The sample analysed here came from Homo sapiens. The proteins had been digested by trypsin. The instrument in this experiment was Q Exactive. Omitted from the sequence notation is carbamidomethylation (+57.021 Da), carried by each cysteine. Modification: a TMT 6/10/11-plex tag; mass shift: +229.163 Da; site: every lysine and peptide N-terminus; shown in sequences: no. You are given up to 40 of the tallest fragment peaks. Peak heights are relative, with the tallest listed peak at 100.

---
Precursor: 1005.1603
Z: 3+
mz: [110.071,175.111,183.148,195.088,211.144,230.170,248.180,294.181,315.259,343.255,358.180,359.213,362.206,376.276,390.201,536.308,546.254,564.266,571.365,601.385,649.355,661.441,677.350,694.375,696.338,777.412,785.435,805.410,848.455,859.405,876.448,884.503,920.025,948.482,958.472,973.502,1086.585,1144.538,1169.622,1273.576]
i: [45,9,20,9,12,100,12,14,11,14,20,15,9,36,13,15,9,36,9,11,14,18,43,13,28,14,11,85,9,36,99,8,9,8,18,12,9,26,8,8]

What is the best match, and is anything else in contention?
#1 CSSLQAPIM(ox)LLSGHEGEVYCCK	confident, 99%

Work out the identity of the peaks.
230.170 tag ion; 876.448 b6; 805.410 b5; 110.071 imm(H); 677.350 b4; 564.266 b3; 376.276 y1; 859.405 y4; 696.338 y3; 1144.538 y7; 358.180 int(PIM(ox)); 183.148 int(PI-CO); 958.472 y5; 536.308 y2; 649.355 a4; 777.412 a5; 390.201 b1; 211.144 int(PI); 973.502 b7; 546.254 b3-H2O; 1086.585 b8; 195.088 int(GH); 848.455 a6; 362.206 a1; 1273.576 y8; 1169.622 b9-CH4SO

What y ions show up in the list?
y1, y2, y3, y4, y5, y7 and y8.